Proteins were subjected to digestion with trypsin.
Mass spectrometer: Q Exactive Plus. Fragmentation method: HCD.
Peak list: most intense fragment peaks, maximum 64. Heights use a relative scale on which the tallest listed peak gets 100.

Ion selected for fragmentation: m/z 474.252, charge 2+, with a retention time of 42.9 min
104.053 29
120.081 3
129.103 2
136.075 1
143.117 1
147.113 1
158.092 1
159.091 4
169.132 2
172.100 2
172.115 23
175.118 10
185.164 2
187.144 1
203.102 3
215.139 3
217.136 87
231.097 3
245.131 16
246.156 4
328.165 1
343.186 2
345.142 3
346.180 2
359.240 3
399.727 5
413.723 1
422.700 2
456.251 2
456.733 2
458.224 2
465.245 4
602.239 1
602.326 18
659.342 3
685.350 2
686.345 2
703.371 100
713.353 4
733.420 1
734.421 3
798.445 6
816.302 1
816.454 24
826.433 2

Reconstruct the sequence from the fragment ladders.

With a charge of 2+, the precursor at m/z 474.252 amounts to 946.489 Da as a neutral molecule.

y fragments, read from the C-terminus, starting with one water and one proton (19.018):
y1 175.118: +156.100 = R
y2 246.156: +71.038 = A
y3 359.240: +113.084 = L/I
y5 602.326: +243.086 = a gap, perhaps D + Q, or E + N, or G + W
y6 703.371: +101.045 = T
y7 816.454: +113.083 = L/I
MH+ - last y ion: 131.04 = M

b ions, from the N-terminus, starting at a proton (1.007):
b2 245.131: +244.124 = a gap, perhaps F + P, or L/I + M
b3 346.180: +101.049 = T

Result: MLT<243.086>LAR, incomplete where a mass is shown. L is written for L/I.

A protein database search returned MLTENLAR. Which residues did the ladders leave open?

EN weighs 243.086, for the gap of 243.086.
Total: 946.491 Da calculated, 946.489 Da from the precursor.

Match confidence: near certain
Interpreted peaks: y6 = 703.371, a2 = 217.136, immonium M = 104.053, y7 = 816.454, y5 = 602.326, b2 = 245.131, y1 = 175.118, y7-18 = 798.445, y7-18^2 = 399.727, y2 = 246.156, prec-18^2 = 465.245, TE-28 internal = 203.102, y3 = 359.240, TE internal = 231.097, LT internal = 215.139, TEN internal = 345.142, y6-17 = 686.345, LTEN internal = 458.224, b3 = 346.180, y6-18^2 = 343.186, y4-17 = 456.251, LT-28 internal = 187.144, b3-18 = 328.165, y1-17 = 158.092